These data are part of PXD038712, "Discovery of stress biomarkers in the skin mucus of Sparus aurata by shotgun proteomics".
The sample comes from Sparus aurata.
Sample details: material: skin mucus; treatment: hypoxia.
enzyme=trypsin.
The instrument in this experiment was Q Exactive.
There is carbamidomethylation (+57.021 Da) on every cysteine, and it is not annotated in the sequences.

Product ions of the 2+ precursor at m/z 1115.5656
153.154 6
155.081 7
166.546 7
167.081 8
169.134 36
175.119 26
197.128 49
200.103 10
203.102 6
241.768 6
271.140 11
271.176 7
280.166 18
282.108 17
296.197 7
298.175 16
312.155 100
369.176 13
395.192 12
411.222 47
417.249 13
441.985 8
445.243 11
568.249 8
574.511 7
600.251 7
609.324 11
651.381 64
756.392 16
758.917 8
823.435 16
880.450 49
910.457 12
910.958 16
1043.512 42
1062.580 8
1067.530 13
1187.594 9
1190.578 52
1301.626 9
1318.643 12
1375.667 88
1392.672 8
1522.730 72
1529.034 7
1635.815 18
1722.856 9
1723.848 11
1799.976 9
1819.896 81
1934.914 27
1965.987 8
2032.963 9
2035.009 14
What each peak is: y1 +R 175.119, y5 651.381, y7 +GD 823.435, y8 +G 880.450, y9 +Y 1043.512, y10 +F 1190.578, y11 +Q 1318.643, y12 +G 1375.667, y13 +F 1522.730, y14 +L 1635.815, y15 +S 1722.856, y16 +P 1819.896, y16++ 910.457, y17 +D 1934.914, b2 +VP 197.128, b3 +V 296.197, b4 +D 411.222, b11 1187.594, y2-NH3 271.176, y11-NH3 1301.626, a2 169.134, internal-PSL-H2O 280.166, internal-PSL 298.175, internal-PVD 312.155, internal-PSLF 445.243, internal-PVDPSL 609.324, y16++ iso1 910.958, y15 iso1 1723.848
Leading candidate: VPVDPSLFGQFYGGDSYIIR
Reliability: very strong, 99%
Elemental formula: C105H152N24O30 | Calculated monoisotopic mass: 2229.1106 Da | Mass error: +2.7 ppm | Bonds covered: 14 of 19 | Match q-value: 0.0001 | Protein's organism: Sparus aurata | Neutral mass: 2229.117 Da | Order taken from the database: V1-P2, G14-D15, S16-I19